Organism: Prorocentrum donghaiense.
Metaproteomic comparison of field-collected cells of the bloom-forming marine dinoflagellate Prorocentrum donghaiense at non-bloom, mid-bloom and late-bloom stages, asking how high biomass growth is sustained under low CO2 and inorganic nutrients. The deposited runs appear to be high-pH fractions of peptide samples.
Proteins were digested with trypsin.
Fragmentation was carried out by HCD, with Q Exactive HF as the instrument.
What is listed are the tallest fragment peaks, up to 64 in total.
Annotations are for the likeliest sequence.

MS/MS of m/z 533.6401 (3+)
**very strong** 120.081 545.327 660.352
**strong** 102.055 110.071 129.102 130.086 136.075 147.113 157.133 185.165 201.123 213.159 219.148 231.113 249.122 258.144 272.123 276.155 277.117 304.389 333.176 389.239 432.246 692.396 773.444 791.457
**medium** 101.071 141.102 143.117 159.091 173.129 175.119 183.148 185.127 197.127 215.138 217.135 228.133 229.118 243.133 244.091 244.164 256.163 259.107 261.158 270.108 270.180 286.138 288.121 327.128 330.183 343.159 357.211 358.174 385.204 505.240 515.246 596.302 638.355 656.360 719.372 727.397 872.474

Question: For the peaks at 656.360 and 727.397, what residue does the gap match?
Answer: Gap of 71.037 observed, consistent with residue mass 71.037 for alanine (A).

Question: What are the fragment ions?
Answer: 545.327 (y5), 660.352 (y6), 185.165 (a2), 773.444 (y7), 147.113 (y1), 129.102 (y1-H2O), 213.159 (b2), 258.144 (y2-H2O), 389.239 (y3), 272.123 (int(DGV)), 130.086 (y1-NH3), 276.155 (y2), 102.055 (immonium E), 343.159 (int(VQD)), 270.108 (int(DTA-H2O)), 101.071 (immonium Q), 385.204 (int(VLDG)), 727.397 (b7), 288.121 (int(DTA)), 270.180 (int(GVL)), 656.360 (b6), 638.355 (b6-H2O), 286.138 (int(LDG))

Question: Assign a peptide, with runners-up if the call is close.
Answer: IVVQDTAVLDGVLEK
Confidence in the match: 99%
Alternative assignments: none

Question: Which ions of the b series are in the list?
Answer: b2, b6 and b7.

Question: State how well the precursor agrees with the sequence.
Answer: Referenced to the computed m/z of 533.6382, the error is +3.6 ppm.

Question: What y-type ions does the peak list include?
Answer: y1, y2, y3, y5, y6 and y7.